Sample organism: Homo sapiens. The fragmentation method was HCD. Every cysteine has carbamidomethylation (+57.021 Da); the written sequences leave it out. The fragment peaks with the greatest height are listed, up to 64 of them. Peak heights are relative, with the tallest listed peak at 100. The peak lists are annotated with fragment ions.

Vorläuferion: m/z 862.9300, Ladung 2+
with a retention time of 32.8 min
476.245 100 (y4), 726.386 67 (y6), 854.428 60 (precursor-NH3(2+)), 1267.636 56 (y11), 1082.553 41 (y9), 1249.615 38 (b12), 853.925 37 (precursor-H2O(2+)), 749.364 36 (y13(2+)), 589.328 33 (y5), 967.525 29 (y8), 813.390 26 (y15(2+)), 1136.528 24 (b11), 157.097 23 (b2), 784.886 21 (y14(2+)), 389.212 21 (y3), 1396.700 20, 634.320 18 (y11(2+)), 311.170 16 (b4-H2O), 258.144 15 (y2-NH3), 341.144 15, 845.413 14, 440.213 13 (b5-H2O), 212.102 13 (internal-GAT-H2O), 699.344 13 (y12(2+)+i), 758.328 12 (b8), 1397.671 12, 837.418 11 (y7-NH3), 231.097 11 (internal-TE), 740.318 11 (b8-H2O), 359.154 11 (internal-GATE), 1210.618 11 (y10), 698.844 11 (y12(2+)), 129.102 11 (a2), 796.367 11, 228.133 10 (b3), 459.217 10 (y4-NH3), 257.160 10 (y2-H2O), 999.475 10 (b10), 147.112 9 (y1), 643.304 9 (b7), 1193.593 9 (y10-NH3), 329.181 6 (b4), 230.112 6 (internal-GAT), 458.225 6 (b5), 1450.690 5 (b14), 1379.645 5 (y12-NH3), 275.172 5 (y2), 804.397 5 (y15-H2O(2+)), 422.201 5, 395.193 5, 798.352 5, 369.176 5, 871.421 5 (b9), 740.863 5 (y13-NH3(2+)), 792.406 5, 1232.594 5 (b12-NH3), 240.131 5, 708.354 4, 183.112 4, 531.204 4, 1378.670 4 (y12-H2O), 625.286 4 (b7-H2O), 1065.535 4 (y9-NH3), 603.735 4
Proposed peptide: VGATEGQDLQHISNQK 0.99
Elemental formula: C71H117N23O27
Monoisotopic mass: 1723.8489 Da
Precursor error: -2.0 ppm
Explained intensity: 89%
Cleavages seen: 15 of 15
Protein's organism: Homo sapiens
Measured neutral mass: 1723.845 Da
Residues the ladder does not order: none